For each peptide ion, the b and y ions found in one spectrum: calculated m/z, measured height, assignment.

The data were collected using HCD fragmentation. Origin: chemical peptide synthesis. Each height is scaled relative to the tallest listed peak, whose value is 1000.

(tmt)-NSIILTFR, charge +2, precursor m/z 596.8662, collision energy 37
175.119	913 y1
322.187	130 y2
344.213	261 b1
423.235	87 y3
431.245	348 b2
536.319	87 y4
544.329	783 b3
649.403	174 y5
657.413	1000 b4
762.487	130 y6
770.497	522 b5
849.519	261 y7
871.545	261 b6

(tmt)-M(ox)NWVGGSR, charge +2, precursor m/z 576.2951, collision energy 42
175.119	1000 y1
262.151	90 y2
319.172	110 y3
376.194	330 y4
377.206	100 b1
475.262	280 y5
491.249	120 b2
661.342	240 y6
677.328	110 b3
775.385	570 y7
776.396	230 b4
890.439	40 b6

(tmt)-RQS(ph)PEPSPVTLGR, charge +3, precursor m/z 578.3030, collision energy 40
175.119	700 y1
193.639	250 b1^2+
232.140	80 y2
257.669	260 b2^2+
321.700	180 y6^2+
341.168	110 b3^2+
345.224	110 y3
386.271	230 b1
413.743	60 y8^2+
446.272	270 y4
454.215	190 b5^2+
514.330	30 b2
642.393	630 y6
729.425	200 y7
826.478	1000 y8
1052.573	280 y10

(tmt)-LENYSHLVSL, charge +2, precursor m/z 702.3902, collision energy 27
110.071	60 imm. H
219.134	30 y2
318.202	10 y3
431.286	10 y4
487.251	760 b6^2+
543.793	1000 b7^2+
568.345	20 y5
593.327	920 b8^2+
636.843	260 b9^2+
749.403	20 b4
818.441	10 y7
836.435	100 b5
973.494	60 b6
1086.578	20 b7

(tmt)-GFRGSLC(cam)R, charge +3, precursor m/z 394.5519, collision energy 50
175.119	1000 y1
287.192	760 b1
295.684	110 b3^2+
324.195	70 b4^2+
335.150	260 y2
434.260	190 b2
448.234	140 y3
535.266	90 y4
592.287	220 y5

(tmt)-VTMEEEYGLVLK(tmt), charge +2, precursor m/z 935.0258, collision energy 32
329.239	840 b1
376.276	1000 y1
430.286	330 b2
489.360	820 y2
561.327	230 b3
588.428	410 y3
690.369	400 b4
701.512	120 y4
758.534	490 y5
819.412	320 b5
921.597	400 y6
948.455	510 b6
1050.640	250 y7
1111.518	320 b7
1168.539	340 b8
1179.682	260 y8
1281.623	430 b9
1308.725	190 y9
1380.692	430 b10
1439.765	170 y10
1493.776	190 b11
1540.813	430 y11

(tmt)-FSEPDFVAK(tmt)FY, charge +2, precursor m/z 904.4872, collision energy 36
329.150	10 y2
377.239	540 b1
464.271	490 b2
593.313	1000 b3
686.407	380 y3
690.366	50 b4
740.416	430 b9^2+
757.445	500 y4
805.393	850 b5
813.950	120 b10^2+
856.513	140 y5
952.461	360 b6
1003.581	350 y6
1051.530	280 b7
1118.608	50 y7
1122.567	180 b8
1215.661	470 y8
1344.704	50 y9
1431.736	110 y10